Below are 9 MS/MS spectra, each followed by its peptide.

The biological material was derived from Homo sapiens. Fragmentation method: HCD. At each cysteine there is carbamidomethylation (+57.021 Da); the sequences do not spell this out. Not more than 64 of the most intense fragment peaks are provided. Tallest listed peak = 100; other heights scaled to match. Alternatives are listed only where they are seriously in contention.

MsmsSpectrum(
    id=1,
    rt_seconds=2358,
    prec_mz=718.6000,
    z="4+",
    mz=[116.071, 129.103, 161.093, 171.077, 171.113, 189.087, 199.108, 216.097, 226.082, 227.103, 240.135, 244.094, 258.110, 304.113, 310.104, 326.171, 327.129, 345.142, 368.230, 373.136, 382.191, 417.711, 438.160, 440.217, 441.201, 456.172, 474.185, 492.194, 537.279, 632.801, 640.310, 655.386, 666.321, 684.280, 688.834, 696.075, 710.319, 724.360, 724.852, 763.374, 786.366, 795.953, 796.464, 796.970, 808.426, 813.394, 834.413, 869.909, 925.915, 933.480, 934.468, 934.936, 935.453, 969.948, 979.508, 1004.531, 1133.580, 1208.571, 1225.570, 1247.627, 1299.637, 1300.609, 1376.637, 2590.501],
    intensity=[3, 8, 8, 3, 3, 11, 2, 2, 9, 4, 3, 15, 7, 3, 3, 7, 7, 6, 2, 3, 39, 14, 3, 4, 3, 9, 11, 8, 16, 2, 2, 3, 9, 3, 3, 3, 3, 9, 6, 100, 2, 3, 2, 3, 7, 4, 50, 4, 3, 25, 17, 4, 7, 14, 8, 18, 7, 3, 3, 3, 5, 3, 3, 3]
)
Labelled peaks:
y4 537.279
y5 +E 666.321
y6 +P 763.374
y6^2+ 382.191
y7 +A 834.413
y7^2+ 417.711
y8 +V 933.480
y9 +A 1004.531
y10 +E 1133.580
y12 +EN 1376.637
y12^2+ 688.834
b2 +ST 189.087
b5 +SSE 492.194
b17^2+ 869.909
b19^2+ +EA 969.948
b2-H2O 171.077
b3-H2O 258.110
b4-H2O 345.142
b5-H2O 474.185
b18-NH3^2+ 925.915
a2 161.093
internal AV 171.113
internal EP-CO 199.108
internal TN 216.097
internal EN-H2O 226.082
internal EP 227.103
internal PAA 240.135
internal EN 244.094
internal SSE 304.113
internal PEV 326.171
internal PAAK 368.230
internal ENE 373.136
internal PVEN 440.217
internal PEVD 441.201
Potential peptides:
1. STSSEPAAKPEVDPVENEAVAPEFTNR (probable, 90%)
Theoretical neutral mass: 2870.3570 Da
Backbone bonds with an ion: 10 of 26

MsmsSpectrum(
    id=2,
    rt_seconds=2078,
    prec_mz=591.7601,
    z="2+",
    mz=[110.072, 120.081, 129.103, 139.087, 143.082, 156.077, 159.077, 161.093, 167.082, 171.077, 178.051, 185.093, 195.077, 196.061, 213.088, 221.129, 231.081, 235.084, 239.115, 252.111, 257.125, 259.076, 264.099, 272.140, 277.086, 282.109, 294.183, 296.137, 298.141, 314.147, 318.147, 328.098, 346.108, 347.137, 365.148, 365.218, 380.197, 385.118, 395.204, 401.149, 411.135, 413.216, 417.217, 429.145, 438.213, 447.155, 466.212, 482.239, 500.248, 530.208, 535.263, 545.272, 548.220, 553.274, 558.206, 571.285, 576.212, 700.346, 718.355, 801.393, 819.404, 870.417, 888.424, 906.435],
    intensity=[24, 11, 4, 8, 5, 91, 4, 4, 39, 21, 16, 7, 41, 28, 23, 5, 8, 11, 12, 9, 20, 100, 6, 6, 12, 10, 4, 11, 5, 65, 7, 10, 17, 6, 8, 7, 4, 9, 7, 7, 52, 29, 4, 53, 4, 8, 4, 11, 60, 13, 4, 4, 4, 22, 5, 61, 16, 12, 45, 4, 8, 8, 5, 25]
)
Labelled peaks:
y1 +H 156.077
y2 +T 257.125
y3 +G 314.147
y4 +V 413.216
y5 +S 500.248
y6 +A 571.285
y7 +F 718.355
y8 +T 819.404
y9 +S 906.435
b2 +EM(+15.99) 277.086
y2-H2O 239.115
y3-H2O 296.137
y4-H2O 395.204
y5-H2O 482.239
y6-H2O 553.274
y7-H2O 700.346
y8-H2O 801.393
y9-H2O 888.424
b2-CH4SO 213.088
b2-H2O 259.076
b3-H2O 346.108
b4-H2O 447.155
internal AS 159.077
imm(H) 110.072
imm(F) 120.081
Potential peptides:
1. EM(+15.99)STFASVGTH (confident, 99%)
Theoretical neutral mass: 1181.5023 Da
Backbone bonds with an ion: 9 of 10

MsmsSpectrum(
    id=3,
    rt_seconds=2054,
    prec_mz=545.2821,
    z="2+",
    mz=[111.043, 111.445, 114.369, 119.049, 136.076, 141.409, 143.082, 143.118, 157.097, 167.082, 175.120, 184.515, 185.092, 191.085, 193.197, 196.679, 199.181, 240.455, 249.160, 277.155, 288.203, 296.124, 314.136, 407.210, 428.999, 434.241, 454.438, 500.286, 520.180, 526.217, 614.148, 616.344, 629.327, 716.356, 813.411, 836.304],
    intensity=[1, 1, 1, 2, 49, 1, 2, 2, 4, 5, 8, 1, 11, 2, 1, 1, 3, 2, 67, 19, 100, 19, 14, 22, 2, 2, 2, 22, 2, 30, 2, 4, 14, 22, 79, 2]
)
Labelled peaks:
y1 +R 175.120
y2 +L 288.203
y4 +PD 500.286
y5 +E 629.327
y6 +S 716.356
y7 +P 813.411
y7^2+ 407.210
b2 +LY 277.155
a2 249.160
internal PS-CO 157.097
internal PS-H2O 167.082
internal PS 185.092
internal PSE-H2O 296.124
internal PSE 314.136
internal PSEPD 526.217
imm(Y) 136.076
Potential peptides:
1. LYPSEPDLR (confident, 99%)
Theoretical neutral mass: 1088.5502 Da
Backbone bonds with an ion: 6 of 8

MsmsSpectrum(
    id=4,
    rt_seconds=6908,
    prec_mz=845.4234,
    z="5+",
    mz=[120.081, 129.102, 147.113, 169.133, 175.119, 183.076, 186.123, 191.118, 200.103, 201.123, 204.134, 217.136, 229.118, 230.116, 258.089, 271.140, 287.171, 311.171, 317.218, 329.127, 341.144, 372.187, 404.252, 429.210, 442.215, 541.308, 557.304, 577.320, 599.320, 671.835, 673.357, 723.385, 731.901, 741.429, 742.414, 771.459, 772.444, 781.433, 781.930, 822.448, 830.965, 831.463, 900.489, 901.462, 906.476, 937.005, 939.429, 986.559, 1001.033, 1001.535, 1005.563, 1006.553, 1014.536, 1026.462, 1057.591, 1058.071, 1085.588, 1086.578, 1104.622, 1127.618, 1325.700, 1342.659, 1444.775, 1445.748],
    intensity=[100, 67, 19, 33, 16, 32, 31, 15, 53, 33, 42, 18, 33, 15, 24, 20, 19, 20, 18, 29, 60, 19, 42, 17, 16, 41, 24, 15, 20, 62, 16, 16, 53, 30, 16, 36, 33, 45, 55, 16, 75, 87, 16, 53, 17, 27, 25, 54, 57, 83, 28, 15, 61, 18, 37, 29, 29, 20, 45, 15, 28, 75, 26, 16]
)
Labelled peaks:
y1 +K 147.113
y2 +G 204.134
y3 +I 317.218
y4 +S 404.252
y5 +H 541.308
y7 +SL 741.429
y8 +C 901.462
y9 +L 1014.536
y10 +A 1085.588
y12 +PC 1342.659
y12^2+ 671.835
b2 +AQ 200.103
b3 +A 271.140
b4 +T 372.187
b5 +G 429.210
b6 +K 557.304
b14^2+ 731.901
b15^2+ +V 781.433
b16^2+ +V 830.965
b18^2+ +PD 937.005
b19^2+ +Q 1001.033
b20^2+ +L 1057.591
y1-H2O 129.102
y2-H2O 186.123
b2-NH3 183.076
b14-H2O 1444.775
b14-NH3 1445.748
b14-NH3^2+ 723.385
b16-NH3^2+ 822.448
internal SL 201.123
internal ATG 230.116
internal PC 258.089
internal TGK 287.171
internal PCA 329.127
internal PDQ 341.144
internal PCAL 442.215
internal PPQYI 599.320
imm(F) 120.081
b15^2+ isotope 781.930
b16^2+ isotope 831.463
b19^2+ isotope 1001.535
Potential peptides:
1. AQATGKPPQYIAVHVVPDQLMAFGGSSEPCALCSLHSIGK isolated at M+1 (probable, 90%)
Theoretical neutral mass: 4221.0809 Da
Backbone bonds with an ion: 21 of 39

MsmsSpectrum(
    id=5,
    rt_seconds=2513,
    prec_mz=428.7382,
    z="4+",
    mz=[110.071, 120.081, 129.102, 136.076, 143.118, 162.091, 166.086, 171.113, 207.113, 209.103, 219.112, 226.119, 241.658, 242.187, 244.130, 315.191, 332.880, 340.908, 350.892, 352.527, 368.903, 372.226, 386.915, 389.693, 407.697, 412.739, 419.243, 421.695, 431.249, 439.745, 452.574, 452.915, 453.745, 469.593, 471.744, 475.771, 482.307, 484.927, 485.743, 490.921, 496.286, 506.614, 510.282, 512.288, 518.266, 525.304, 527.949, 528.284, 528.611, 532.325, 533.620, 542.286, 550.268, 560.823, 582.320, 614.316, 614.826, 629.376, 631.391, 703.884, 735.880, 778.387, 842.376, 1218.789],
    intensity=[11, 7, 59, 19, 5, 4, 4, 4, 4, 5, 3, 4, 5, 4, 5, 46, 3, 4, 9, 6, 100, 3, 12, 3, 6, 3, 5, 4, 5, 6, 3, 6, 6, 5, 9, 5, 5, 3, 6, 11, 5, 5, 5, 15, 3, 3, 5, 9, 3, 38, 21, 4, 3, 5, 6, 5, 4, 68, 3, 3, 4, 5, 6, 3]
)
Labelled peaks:
y1 +F 166.086
y4 +PRL 532.325
y5 +P 629.376
y5^2+ 315.191
y7^2+ +AH 419.243
y9^2+ +M(+15.99)D 550.268
y10^2+ +K 614.316
y11^3+ +K 452.574
y12^2+ +D 735.880
y12^3+ 490.921
y13^3+ +K 533.620
b2 +LK 242.187
b9^2+ 542.286
y10-CH4SO^2+ 582.320
y12-CH4SO^2+ 703.884
p-CH4SO^4+ 412.739
internal KDK 372.226
imm(H) 110.071
imm(F) 120.081
Potential peptides:
1. LKDKKM(+15.99)DAHPPRLF (confident, 99%)
Theoretical neutral mass: 1710.9239 Da
Backbone bonds with an ion: 9 of 13

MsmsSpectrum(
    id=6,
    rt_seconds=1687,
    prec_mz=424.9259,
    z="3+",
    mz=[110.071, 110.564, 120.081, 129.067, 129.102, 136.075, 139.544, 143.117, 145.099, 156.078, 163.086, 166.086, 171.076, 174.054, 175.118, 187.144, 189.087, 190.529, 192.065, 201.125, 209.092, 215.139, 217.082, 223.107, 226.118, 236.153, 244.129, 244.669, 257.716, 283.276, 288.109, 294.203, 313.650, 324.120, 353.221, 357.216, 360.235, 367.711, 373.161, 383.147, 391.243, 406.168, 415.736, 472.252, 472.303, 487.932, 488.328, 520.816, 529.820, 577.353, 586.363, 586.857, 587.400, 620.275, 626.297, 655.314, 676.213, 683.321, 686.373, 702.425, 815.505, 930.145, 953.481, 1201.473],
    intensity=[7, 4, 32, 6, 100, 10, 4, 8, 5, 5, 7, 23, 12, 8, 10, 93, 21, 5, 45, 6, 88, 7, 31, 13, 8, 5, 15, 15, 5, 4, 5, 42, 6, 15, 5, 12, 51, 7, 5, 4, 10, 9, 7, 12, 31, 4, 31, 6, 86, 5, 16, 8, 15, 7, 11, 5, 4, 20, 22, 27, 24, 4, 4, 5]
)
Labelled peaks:
y1 +R 175.118
y3 +GK 360.235
y4 +K 488.328
y4^2+ 244.669
y5 +V 587.400
y5^2+ 294.203
y6 +D 702.425
y7 +L 815.505
y8^2+ +K 472.303
y9^2+ +D 529.820
y10^2+ +L 586.363
y10^3+ 391.243
b2 +TL 215.139
b6 686.373
y4-NH3^2+ 236.153
y9-H2O^2+ 520.816
y10-H2O^2+ 577.353
a2 187.144
internal DK 244.129
Potential peptides:
1. TLDKLDVKGKR (confident, 99%)
Theoretical neutral mass: 1271.7561 Da
Backbone bonds with an ion: 9 of 10

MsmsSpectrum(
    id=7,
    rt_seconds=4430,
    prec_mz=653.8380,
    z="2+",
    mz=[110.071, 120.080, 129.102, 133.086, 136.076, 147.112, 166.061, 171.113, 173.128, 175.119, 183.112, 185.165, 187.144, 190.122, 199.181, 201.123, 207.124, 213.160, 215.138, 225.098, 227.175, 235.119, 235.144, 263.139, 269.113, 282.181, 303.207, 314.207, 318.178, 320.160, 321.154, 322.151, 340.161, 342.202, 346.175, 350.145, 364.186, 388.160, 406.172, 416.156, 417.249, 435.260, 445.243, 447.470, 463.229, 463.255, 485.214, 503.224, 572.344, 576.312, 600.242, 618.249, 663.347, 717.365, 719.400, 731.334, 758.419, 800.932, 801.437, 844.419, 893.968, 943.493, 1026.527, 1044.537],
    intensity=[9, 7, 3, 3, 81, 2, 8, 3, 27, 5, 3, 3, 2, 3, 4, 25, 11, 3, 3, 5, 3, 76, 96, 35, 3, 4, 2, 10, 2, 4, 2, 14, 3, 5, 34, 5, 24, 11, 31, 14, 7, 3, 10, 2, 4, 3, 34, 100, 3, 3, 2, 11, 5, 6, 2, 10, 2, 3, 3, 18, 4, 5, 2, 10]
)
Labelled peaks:
y2 +SY 269.113
y3 +H 406.172
y4 +P 503.224
y5 +D 618.249
y6 +L 731.334
y7 +L 844.419
y8 +V 943.493
y9 +T 1044.537
b2 +YV 263.139
b3 +T 364.186
b4 +V 463.255
y3-H2O 388.160
y4-H2O 485.214
y5-H2O 600.242
y9-H2O 1026.527
b3-H2O 346.175
b4-H2O 445.243
a2 235.144
a4 435.260
internal VT-CO 173.128
internal VT-H2O 183.112
internal VL-CO 185.165
internal LL-CO 199.181
internal VT 201.123
internal PH-CO 207.124
internal VL 213.160
internal HS 225.098
internal LL 227.175
internal PH 235.119
internal TVL 314.207
internal PHS 322.151
internal LLD 342.202
internal DPH 350.145
internal LDPH 463.229
imm(H) 110.071
imm(Y) 136.076
Potential peptides:
1. YVTVLLDPHSY (confident, 99%)
Theoretical neutral mass: 1305.6605 Da
Backbone bonds with an ion: 8 of 10

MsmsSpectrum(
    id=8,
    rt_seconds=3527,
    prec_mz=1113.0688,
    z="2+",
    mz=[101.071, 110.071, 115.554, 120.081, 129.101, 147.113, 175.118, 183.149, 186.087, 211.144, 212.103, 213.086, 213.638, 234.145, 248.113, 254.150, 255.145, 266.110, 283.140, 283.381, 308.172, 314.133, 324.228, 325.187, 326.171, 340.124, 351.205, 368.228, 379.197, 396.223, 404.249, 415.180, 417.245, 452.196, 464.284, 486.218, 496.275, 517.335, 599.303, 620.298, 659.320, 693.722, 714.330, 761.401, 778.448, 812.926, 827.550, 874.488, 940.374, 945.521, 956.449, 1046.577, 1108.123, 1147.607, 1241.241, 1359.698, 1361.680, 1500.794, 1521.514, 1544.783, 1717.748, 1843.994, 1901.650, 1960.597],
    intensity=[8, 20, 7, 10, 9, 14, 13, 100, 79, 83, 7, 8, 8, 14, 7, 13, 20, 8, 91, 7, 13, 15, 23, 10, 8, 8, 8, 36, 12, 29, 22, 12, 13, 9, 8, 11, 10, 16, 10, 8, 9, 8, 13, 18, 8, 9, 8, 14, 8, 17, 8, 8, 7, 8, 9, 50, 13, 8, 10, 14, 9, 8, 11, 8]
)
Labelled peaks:
y1 +K 147.113
y2 +S 234.145
y4 +GL 404.249
y5 +L 517.335
y7 +DE 761.401
y8 +L 874.488
y9 +A 945.521
y10 +T 1046.577
y11 +T 1147.607
y13 +PD 1359.698
y16 +GGA 1544.783
b2 +AN 186.087
b3 +P 283.140
b4 +I 396.223
y1-H2O 129.101
b3-NH3 266.110
b4-NH3 379.197
a3 255.145
a4 368.228
internal PDT 314.133
internal PII 324.228
internal NPI 325.187
internal PDTT 415.180
internal PDTTA 486.218
internal PIIGN(+0.98) 496.275
internal PDTTAL 599.303
Potential peptides:
1. ANPIIGN(+0.98)GGAPDTTALDELGLSK (confident, 98%)
Theoretical neutral mass: 2224.1223 Da
Backbone bonds with an ion: 14 of 22

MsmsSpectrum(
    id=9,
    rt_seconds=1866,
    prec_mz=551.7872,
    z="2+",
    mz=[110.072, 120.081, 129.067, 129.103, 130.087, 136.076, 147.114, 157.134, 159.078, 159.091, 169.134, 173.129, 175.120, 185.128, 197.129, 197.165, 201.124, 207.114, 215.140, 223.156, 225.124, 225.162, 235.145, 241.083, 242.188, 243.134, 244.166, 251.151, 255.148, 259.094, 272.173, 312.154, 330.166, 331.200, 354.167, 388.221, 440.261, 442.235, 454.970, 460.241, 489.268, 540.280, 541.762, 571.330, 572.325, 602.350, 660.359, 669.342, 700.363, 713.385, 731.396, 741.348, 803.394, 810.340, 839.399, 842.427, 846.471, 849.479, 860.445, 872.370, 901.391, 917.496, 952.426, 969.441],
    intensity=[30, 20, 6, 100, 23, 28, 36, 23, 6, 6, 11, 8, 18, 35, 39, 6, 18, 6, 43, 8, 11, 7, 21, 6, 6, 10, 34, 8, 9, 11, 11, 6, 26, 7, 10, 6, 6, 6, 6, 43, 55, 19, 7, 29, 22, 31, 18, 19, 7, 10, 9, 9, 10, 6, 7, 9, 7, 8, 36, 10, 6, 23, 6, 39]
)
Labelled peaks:
y1 +K 147.114
y2 +P 244.166
y3 +S 331.200
y4 +G 388.221
y5 +T 489.268
y6 +I 602.350
y7 +E 731.396
y8 +E 860.445
b2 +EL 243.134
y1-H2O 129.103
y1-NH3 130.087
y7-H2O 713.385
y8-H2O 842.427
b2-H2O 225.124
b3-H2O 354.167
a2 215.140
Potential peptides:
1. ELEEITGSPK (confident, 99%)
Theoretical neutral mass: 1101.5554 Da
Backbone bonds with an ion: 8 of 9